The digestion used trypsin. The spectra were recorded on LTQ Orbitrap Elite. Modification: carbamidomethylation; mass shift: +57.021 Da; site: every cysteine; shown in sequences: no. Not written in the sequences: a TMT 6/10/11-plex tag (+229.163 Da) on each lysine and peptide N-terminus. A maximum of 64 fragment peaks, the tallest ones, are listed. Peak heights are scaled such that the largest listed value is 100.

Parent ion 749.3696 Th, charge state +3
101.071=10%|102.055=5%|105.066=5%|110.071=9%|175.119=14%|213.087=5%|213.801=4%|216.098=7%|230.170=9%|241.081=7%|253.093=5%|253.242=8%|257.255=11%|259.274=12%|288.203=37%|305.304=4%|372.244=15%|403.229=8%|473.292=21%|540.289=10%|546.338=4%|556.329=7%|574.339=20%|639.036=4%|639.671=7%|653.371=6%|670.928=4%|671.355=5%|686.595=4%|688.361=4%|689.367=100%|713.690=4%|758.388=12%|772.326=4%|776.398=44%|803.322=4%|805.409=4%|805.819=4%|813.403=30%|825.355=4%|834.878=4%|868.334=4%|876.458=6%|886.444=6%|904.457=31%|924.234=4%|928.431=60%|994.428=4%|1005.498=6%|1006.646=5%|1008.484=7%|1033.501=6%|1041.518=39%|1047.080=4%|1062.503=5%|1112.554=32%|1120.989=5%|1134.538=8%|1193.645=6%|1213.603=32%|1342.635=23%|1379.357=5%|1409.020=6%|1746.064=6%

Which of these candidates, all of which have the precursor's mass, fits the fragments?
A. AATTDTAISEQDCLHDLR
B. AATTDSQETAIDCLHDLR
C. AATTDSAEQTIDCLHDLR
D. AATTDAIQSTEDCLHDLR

The answer is B.

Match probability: 99%
Fragment ions: 175.119 [y1 +R]; 288.203 [y2 +L]; 403.229 [y3 +D]; 540.289 [y4 +H]; 653.371 [y5 +L]; 813.403 [y6 +C]; 928.431 [y7 +D]; 1041.518 [y8 +I]; 1112.554 [y9 +A]; 1213.603 [y10 +T]; 1342.635 [y11 +E]; 372.244 [b2 +AA]; 473.292 [b3 +T]; 574.339 [b4 +T]; 689.367 [b5 +D]; 776.398 [b6 +S]; 904.457 [b7 +Q]; 1033.501 [b8 +E]; 1134.538 [b9 +T]; 556.329 [b4-18]; 671.355 [b5-18]; 758.388 [b6-18]; 886.444 [b7-18]; 876.458 [a7]; 216.098 [internal SQ]; 253.093 [internal HD]; 101.071 [Q immonium]; 102.055 [E immonium]; 110.071 [H immonium]; 230.170 [tag ion]